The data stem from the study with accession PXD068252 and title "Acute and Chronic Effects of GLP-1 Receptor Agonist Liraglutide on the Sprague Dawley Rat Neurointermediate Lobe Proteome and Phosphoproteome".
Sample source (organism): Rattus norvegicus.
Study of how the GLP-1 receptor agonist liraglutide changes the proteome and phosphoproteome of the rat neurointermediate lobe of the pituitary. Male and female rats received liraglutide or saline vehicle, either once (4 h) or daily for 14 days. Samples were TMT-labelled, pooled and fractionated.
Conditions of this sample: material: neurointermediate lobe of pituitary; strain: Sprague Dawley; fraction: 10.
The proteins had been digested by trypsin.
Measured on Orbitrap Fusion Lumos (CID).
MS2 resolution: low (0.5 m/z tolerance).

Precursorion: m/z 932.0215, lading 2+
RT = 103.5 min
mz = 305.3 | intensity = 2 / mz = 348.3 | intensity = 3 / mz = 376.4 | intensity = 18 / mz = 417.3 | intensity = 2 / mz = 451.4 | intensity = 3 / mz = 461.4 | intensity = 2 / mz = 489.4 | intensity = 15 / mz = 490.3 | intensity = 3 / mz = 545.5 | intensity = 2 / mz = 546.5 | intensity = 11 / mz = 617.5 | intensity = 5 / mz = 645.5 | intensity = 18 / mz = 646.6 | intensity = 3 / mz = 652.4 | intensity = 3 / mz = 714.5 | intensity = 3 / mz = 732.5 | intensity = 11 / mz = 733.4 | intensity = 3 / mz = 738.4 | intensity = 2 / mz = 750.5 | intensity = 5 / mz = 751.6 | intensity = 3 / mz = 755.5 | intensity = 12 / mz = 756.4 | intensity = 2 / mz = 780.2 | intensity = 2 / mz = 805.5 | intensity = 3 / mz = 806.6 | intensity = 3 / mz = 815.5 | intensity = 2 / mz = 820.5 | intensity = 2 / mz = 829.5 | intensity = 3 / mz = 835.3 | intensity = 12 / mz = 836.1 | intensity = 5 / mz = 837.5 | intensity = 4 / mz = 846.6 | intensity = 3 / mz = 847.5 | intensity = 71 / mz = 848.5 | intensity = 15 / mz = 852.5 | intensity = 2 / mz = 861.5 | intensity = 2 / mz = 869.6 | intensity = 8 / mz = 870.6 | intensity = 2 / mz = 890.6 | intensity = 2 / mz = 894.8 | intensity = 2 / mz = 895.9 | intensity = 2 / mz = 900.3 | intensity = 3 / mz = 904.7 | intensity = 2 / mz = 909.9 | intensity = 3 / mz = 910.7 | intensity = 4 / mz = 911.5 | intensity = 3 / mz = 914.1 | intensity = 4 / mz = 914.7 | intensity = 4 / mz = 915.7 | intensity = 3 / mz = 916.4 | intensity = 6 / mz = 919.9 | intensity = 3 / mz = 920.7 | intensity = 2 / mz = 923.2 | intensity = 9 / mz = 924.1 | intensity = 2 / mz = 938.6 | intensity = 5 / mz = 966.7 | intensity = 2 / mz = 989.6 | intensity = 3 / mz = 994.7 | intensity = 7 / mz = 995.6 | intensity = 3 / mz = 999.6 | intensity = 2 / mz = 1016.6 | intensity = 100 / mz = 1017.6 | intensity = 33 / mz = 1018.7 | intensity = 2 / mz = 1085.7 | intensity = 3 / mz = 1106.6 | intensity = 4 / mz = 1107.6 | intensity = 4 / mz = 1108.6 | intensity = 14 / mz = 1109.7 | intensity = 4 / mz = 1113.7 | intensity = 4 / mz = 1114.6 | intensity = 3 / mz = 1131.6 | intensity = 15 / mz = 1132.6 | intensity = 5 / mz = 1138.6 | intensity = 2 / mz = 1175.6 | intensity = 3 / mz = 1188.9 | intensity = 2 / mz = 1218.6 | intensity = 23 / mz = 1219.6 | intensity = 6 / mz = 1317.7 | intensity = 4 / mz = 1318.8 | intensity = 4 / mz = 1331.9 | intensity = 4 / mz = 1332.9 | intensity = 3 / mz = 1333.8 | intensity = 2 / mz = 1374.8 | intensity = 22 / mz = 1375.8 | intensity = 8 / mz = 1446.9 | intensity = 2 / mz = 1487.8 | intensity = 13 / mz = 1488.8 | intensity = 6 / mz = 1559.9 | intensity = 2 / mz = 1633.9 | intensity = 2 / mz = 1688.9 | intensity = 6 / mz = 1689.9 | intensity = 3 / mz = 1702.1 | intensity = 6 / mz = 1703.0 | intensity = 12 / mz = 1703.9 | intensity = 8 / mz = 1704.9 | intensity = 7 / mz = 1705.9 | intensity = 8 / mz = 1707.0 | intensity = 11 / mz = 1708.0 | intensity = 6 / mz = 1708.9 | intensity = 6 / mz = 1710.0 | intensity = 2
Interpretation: [TMTpro]-AIGVSN[Deamidated]FNPLQIER [very high]
Calculated monoisotopic mass: 1862.0223 Da; Error: +3.3 ppm; Share of listed intensity explained: 71%; Neutral mass: 1862.028 Da; Order not shown by the fragments: P9-L10
Fragment matches: 417.3 is y3 | 545.5 is y4 | 755.5 is y6 | 869.6 is y7 | 1016.6 is y8 | 1131.6 is y9 | 1218.6 is y10 | 1317.7 is y11 | 1374.8 is y12 | 1487.8 is y13 | 376.4 is b1 | 489.4 is b2 | 546.5 is b3 | 645.5 is b4 | 732.5 is b5 | 847.5 is b6 | 994.7 is b7 | 1108.6 is b8 | 1318.8 is b10 | 1446.9 is b11 | 1559.9 is b12 | 1688.9 is b13 | 852.5 is y7-NH3 | 999.6 is y8-NH3 | 1113.7 is y9-H2O | 714.5 is b5-H2O | 829.5 is b6-H2O | 348.3 is a1 | 461.4 is a2 | 617.5 is a4 | 923.2 is precursor-H2O++ | 490.3 is b2 13C | 646.6 is b4 13C | 733.4 is b5 13C | 756.4 is y6 13C | 848.5 is b6 13C | 870.6 is y7 13C | 995.6 is b7 13C | 1017.6 is y8 13C | 1109.7 is b8 13C | 1132.6 is y9 13C | 1219.6 is y10 13C | 1375.8 is y12 13C | 1488.8 is y13 13C | 1689.9 is b13 13C